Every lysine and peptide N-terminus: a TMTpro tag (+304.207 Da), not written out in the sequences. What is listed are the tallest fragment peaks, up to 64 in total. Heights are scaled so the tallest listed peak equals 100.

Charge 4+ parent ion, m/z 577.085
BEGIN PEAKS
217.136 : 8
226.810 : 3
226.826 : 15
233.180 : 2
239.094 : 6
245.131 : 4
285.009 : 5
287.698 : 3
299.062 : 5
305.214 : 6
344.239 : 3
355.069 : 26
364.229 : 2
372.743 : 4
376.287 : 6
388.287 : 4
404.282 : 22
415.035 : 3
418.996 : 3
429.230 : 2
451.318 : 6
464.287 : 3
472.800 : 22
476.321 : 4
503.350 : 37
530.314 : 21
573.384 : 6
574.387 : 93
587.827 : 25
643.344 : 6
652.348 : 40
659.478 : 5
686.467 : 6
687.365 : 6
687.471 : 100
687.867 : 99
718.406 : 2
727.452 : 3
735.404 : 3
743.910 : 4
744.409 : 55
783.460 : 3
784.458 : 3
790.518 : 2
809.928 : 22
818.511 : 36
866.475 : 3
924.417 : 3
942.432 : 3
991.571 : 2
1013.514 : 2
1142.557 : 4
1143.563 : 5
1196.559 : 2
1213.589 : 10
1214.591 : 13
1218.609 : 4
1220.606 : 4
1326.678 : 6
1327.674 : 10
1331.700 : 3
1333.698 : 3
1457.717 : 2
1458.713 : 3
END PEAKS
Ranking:
1) VVALMLAEDDSIHRK: 99%
Molecular formula: C89[13C]14H175N23[15N]4O29S
Backbone bonds with an ion: 12 of 14
Organism: Bdellovibrio bacteriovorus
Marked peaks: {"b4": 687.471, "y9^2": 687.867, "b3": 574.387, "y10^2": 744.409, "y8^2": 652.348, "b2": 503.350, "b5": 818.511, "y7^2": 587.827, "y5^2": 472.800, "y11^2": 809.928, "b1": 404.282, "y6^2": 530.314, "int. LM-CO": 217.136, "y1": 451.318, "y8-H2O^2": 643.344, "a1": 376.287, "whole tag": 305.214, "a4": 659.478, "y3^2": 372.743, "int. LM": 245.131, "y3-NH3": 727.452, "y10-H2O^2": 735.404, "y5-NH3^2": 464.287, "y12^2": 866.475, "a5": 790.518, "y3-NH3^2": 364.229}

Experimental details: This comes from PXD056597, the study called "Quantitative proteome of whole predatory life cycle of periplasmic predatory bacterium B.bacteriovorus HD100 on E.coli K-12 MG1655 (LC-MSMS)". The sample originates from Bdellovibrio bacteriovorus HD100. Recorded for this sample: strain: HD100 and K-12 MG1655; material: cell pellet; genotype: wild type; medium: Ca/HEPES buffer. Peptides were generated by digestion with trypsin. The mass spectrometer used for acquisition was Orbitrap Fusion Lumos.